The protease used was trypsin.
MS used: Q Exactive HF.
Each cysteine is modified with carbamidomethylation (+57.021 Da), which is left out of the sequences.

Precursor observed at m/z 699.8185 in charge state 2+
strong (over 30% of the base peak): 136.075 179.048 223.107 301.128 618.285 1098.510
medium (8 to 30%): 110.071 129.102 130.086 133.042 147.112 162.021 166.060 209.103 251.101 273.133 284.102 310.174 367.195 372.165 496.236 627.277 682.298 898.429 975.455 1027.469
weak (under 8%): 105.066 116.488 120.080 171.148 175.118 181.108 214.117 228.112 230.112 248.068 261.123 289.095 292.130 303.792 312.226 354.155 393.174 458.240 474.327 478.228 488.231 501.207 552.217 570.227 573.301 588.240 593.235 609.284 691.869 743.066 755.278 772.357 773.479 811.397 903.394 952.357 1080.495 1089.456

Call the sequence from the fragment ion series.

Given a precursor m/z of 699.8185 and a charge of 2+, the neutral mass equals 1397.622 Da.

y ions: C-terminus first, starting mass water plus a proton (19.018):
y1 147.112: +128.094 = K
y2 310.174: +163.062 = Y
y3 367.195: +57.021 = G
y4 496.236: +129.041 = E
y5 627.277: +131.041 = M
y7 811.397: +184.120 = a gap that could be A + L/I
y8 898.429: +87.032 = S
y9 1027.469: +129.040 = E
y10 1098.510: +71.041 = A
Whole peptide (MH+) minus the last y ion: 300.12 = a gap that could be H + Y, or N + W

b series, read from the N-terminus, beginning at a proton (1.007):
b2 301.128: +300.121 = a gap that could be H + Y, or N + W
b3 372.165: +71.037 = A
b4 501.207: +129.042 = E
b5 588.240: +87.033 = S
b7 772.357: +184.117 = a gap that could be A + L/I
b8 903.394: +131.037 = M
b? 1089.456: +186.062 = a gap that could be W, or A + D, or E + G
Beyond the last b ion, up to the whole peptide (MH+, less water): 291.16 = a gap that could be K + Y

That gives <gap 300.121>AES<gap 184.117>MEGYK; these steps do not settle the rest.

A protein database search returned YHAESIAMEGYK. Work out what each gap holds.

Gap 300.121 -> YH (300.122)
Gap 184.117 -> IA (184.121)
Its calculated mass is 1397.629 Da, and the precursor gives 1397.622.

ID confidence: 0.99
Marked peaks: immonium H at 110.071; y1-H2O+ at 129.102; y1-NH3+ at 130.086; immonium Y at 136.075; y1+ at 147.112; internal HA-CO at 181.108; internal HA at 209.103; a2+ at 273.133; b2+ at 301.128; y2+ at 310.174; b3-H2O+ at 354.155; y3+ at 367.195; b3+ at 372.165; y4-H2O+ at 478.228; y4+ at 496.236; b4+ at 501.207; b5-H2O+ at 570.227; b5+ at 588.240; y11-H2O++ at 609.284; y11++ at 618.285; y5+ at 627.277; b7+ at 772.357; y7+ at 811.397; y8+ at 898.429; b8+ at 903.394; y9+ at 1027.469; y10-H2O+ at 1080.495; b10+ at 1089.456; y10+ at 1098.510